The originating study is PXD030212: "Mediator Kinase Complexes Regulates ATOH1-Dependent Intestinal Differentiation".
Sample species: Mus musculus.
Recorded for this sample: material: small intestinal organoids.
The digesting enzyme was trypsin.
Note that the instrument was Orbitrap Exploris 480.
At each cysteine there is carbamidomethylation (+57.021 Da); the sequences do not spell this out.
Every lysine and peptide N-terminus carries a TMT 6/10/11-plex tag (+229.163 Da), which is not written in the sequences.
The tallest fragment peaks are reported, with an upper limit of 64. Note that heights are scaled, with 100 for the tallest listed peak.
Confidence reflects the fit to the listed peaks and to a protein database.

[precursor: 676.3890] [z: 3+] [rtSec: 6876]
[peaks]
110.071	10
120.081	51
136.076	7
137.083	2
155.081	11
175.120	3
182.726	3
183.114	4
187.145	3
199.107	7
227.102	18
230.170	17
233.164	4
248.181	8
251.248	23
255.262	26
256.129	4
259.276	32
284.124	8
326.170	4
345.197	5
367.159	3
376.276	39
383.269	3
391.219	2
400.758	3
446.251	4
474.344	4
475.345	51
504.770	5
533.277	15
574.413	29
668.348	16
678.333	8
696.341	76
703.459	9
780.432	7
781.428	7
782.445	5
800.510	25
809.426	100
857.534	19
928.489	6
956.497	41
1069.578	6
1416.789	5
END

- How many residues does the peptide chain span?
  14 residues long.

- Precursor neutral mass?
  In daltons, 2026.145, from (m/z − 1.00728) × 3.

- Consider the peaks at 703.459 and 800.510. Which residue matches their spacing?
  The residue matching the gap of 97.051 is proline (P), residue mass 97.053.

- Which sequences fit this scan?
  * DTSYLFITGPEVVK - very high

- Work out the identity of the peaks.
  - 120.081: F immonium
- 136.076: Y immonium
- 155.081: int. GP
- 199.107: int. PE-CO
- 227.102: int. PE
- 230.170: whole tag
- 256.129: int. TGP
- 284.124: int. GPE
- 326.170: int. PEV
- 345.197: b1
- 376.276: y1
- 400.758: y5^2
- 446.251: b2
- 475.345: y2
- 533.277: b3
- 574.413: y3
- 668.348: a4
- 678.333: b4-H2O
- 696.341: b4
- 703.459: y4
- 781.428: a5
- 800.510: y5
- 809.426: b5
- 857.534: y6
- 956.497: b6
- 1069.578: b7

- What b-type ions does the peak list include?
  b1, b2, b3, b4, b5, b6 and b7.

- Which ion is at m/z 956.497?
  m/z 956.497 is labelled b6, which refers to the first 6 residues (DTSYLF), charge 1+.